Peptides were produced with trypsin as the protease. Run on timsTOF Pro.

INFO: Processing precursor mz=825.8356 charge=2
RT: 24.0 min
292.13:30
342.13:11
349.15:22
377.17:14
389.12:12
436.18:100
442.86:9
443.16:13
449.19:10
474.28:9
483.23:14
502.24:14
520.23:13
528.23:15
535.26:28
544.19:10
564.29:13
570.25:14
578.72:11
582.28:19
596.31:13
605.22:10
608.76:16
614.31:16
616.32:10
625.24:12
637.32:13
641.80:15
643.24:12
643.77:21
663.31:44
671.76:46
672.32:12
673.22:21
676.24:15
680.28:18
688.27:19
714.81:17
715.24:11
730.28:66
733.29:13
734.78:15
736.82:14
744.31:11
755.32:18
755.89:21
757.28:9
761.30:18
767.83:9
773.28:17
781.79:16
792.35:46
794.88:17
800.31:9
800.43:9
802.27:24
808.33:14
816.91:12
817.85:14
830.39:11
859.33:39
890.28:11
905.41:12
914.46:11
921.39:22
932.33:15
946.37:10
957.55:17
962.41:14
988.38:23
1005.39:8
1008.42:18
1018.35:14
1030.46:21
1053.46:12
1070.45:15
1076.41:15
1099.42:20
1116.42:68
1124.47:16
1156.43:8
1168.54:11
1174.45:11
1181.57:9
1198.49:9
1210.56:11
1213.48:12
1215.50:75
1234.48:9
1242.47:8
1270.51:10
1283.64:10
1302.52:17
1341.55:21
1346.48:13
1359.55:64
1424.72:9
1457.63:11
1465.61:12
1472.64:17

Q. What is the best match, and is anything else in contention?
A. VSPDEDSEEQVSGIC[+57.0215] 99%

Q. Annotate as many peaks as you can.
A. 292.13: y2; 342.13: int. PDE; 349.15: y3; 436.18: y4; 528.23: b5; 535.26: y5; 544.19: int. PDEDS; 625.24: b6-H2O; 663.31: y6; 730.28: b7; 792.35: y7; 859.33: b8; 921.39: y8; 988.38: b9; 1008.42: y9; 1099.42: b10-NH3; 1116.42: b10; 1198.49: b11-NH3; 1215.50: b11; 1234.48: y11-H2O; 1302.52: b12; 1341.55: b13-H2O; 1359.55: b13; 1472.64: b14

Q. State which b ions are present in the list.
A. b5, b7, b8, b9, b10, b11, b12, b13 and b14.

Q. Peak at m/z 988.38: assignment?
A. Peak at m/z 988.38, assigned b9: the first 9 residues (VSPDEDSEE), charge 1+.

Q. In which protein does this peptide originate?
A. Dihydroorotate dehydrogenase (quinone), mitochondrial (PDIGIT_LOCUS10199, A0A9W4ULJ8), residues 335 to 349.